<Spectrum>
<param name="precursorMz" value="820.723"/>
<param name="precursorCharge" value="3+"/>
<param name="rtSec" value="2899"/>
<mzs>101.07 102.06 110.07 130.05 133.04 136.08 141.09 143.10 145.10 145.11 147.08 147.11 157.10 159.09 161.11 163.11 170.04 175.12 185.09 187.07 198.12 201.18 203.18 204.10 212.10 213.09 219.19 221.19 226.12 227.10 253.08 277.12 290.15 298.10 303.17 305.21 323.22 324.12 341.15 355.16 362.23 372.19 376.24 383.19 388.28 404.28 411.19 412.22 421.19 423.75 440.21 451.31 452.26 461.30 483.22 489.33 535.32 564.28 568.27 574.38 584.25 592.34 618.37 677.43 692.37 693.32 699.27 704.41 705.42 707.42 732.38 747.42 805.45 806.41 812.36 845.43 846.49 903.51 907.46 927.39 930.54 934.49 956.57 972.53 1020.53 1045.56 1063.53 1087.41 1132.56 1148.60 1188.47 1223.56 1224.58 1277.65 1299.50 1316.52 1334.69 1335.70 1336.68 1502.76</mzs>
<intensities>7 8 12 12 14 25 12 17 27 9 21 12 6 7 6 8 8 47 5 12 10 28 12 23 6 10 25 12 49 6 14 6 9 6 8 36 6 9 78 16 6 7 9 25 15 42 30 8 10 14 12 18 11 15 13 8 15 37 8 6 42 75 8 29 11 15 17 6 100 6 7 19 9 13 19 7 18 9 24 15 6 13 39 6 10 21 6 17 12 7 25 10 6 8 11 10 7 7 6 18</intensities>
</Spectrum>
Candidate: [+304.2054]-VMGIPQDVQTC[+57.0215]DIDYMDR [very strong]
Formula: C96[13C]7H166N27[15N]O35S3
Calculated mass: 2459.1438 Da
Intensity explained: 42%
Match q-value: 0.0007
Precursor neutral mass: 2459.147 Da
Order taken from the database: P5-Q6
Ions assigned:
ion	m/z
Imm-Q	101.07
Imm-C(cam)	133.04
Imm-Y	136.08
y1	175.12
y2	290.15
cleaved tag	305.21
internal-PQD	341.15
b1	404.28
y3	421.19
internal-PQDV	440.21
b2	535.32
internal-PQDVQ	568.27
y4	584.25
b3	592.34
a4	677.43
y5	699.27
b4	705.42
y6	812.36
y7	927.39
b6	930.54
b7	1045.56
y8	1087.41
y9	1188.47
y10-NH3	1299.50
y10	1316.52

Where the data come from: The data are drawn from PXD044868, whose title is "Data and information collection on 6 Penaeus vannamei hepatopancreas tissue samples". The biological source of the sample is Penaeus vannamei. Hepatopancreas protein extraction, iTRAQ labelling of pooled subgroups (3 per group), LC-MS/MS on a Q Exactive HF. Conditions of this sample: material: hepatopancreas; treatment: white spot syndrome virus infection; time: 12 h post infection. Protease for the digest: trypsin. Measurements were performed with Q Exactive HF as the instrument.